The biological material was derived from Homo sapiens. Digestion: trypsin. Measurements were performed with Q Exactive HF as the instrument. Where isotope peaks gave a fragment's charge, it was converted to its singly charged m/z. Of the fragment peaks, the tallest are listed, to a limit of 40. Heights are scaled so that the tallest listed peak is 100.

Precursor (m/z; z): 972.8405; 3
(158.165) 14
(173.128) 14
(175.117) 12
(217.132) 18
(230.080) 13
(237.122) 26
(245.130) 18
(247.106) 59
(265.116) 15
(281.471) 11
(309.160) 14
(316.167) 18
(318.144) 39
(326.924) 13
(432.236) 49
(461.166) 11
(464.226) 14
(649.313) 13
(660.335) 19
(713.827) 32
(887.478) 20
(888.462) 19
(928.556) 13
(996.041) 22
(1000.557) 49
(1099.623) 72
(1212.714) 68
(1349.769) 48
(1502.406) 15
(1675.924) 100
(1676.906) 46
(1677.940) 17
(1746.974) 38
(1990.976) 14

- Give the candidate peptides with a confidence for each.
  * YTAFSLQDPFAPTQHLVLNLLDAWR, 99%

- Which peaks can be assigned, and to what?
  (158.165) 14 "n/a"
(173.128) 14 "n/a"
(175.117) 12 "y1"
(217.132) 18 "int(PF-CO)"
(230.080) 13 "n/a"
(237.122) 26 "a2"
(245.130) 18 "int(PF)"
(247.106) 59 "b2-H2O"
(265.116) 15 "b2"
(281.471) 11 "n/a"
(309.160) 14 "n/a"
(316.167) 18 "int(PFA)"
(318.144) 39 "b3-H2O"
(326.924) 13 "n/a"
(432.236) 49 "y3"
(461.166) 11 "n/a"
(464.226) 14 "int(PTQH)"
(649.313) 13 "n/a"
(660.335) 19 "y5"
(713.827) 32 "n/a"
(887.478) 20 "y7"
(888.462) 19 "n/a"
(928.556) 13 "n/a"
(996.041) 22 "y17++"
(1000.557) 49 "y8"
(1099.623) 72 "y9"
(1212.714) 68 "y10"
(1349.769) 48 "y11"
(1502.406) 15 "n/a"
(1675.924) 100 "y14"
(1676.906) 46 "n/a"
(1677.940) 17 "n/a"
(1746.974) 38 "y15"
(1990.976) 14 "n/a"

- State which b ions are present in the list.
  b2.